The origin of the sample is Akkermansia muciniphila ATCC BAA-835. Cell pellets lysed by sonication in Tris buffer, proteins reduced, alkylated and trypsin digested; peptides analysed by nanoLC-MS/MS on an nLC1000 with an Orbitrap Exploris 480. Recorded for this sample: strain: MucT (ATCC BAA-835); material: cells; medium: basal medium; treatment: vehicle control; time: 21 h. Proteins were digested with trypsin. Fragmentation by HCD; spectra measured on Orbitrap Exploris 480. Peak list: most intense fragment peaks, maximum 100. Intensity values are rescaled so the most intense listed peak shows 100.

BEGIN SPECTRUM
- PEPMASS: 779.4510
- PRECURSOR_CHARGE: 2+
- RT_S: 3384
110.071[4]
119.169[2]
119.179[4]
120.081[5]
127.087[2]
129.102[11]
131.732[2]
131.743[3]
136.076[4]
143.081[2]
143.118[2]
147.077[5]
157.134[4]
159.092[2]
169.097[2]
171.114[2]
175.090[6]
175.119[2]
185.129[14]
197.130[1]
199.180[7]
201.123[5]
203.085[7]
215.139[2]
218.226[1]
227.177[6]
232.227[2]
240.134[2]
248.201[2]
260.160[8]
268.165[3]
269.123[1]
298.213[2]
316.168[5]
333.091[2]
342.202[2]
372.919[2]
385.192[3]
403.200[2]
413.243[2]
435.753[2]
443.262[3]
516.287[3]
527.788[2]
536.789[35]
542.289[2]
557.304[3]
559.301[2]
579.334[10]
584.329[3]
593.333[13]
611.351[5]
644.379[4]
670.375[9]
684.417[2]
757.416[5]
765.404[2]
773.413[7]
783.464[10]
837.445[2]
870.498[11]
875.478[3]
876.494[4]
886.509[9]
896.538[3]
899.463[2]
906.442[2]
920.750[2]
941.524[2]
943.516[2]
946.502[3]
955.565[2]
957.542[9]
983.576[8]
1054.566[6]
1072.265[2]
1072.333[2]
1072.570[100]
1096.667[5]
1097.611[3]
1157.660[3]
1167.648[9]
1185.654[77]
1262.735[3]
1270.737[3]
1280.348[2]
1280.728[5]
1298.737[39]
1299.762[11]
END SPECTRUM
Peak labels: 147.08 y2, 157.13 int LA-CO, 175.09 a2, 185.13 int LA, 199.18 int IL-CO, 201.12 int LS, 203.09 b2, 227.18 int IL, 260.16 y3, 298.21 int LIA, 316.17 b3, 342.20 int DIL, 385.19 b4-H2O, 403.20 b4, 516.29 b5, 527.79 b10-H2O++, 536.79 b10++, 584.33 b11-H2O++, 593.33 b11++, 644.38 b6, 886.51 b8, 957.54 b9, 1054.57 b10-H2O, 1072.57 b10, 1157.66 a11, 1167.65 b11-H2O, 1185.65 b11, 1270.74 a12, 1280.73 b12-H2O, 1298.74 b12
Peptide candidates:
  AMLSLKELADILIAG, 0.99
PTMs: none; Formula: C70H124N16O21S; Precursor error: +1.7 ppm; Explained intensity: 66%; Backbone bonds with an ion: 11 of 14; Protein match: tRNA pseudouridine synthase B (truB, B2UQ50); Observed mass: 1556.887 Da; Order not fixed by the main ion series: A1-M2, E7-L8, A14-G15